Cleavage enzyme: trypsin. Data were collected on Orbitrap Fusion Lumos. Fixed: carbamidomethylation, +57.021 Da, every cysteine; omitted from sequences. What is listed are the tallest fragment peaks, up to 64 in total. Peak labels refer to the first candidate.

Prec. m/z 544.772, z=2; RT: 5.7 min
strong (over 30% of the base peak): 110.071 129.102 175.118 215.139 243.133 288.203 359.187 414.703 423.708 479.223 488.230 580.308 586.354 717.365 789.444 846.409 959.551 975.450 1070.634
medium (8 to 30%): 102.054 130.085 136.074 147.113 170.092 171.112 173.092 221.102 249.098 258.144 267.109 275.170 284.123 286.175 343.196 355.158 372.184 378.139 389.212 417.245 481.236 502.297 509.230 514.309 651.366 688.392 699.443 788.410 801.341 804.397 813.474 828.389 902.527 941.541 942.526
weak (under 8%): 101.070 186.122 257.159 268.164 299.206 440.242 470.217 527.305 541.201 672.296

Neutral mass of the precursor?
By the relation M = (m/z − 1.00728) × 2, M is 1087.529 Da.

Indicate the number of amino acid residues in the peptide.
Length: 8 residues.

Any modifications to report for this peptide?
No, nothing to report.

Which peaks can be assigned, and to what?
| m/z | ion |
|---|---|
| 175.118 | y1 +R |
| 288.203 | y2 +L |
| 417.245 | y3 +E |
| 580.308 | y4 +Y |
| 717.365 | y5 +H |
| 359.187 | y5++ |
| 846.409 | y6 +E |
| 423.708 | y6++ |
| 975.450 | y7 +E |
| 488.230 | y7++ |
| 243.133 | b2 +LE |
| 509.230 | b4 +EH |
| 672.296 | b5 +Y |
| 801.341 | b6 +E |
| 414.703 | y6-H2O++ |
| 479.223 | y7-H2O++ |
| 215.139 | a2 |
| 481.236 | a4 |
| 249.098 | int EH-H2O |
| 267.109 | int EH |
| 102.054 | immonium E |
| 110.071 | immonium H |
| 136.074 | immonium Y |

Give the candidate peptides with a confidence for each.
- LEEHYELR - 0.99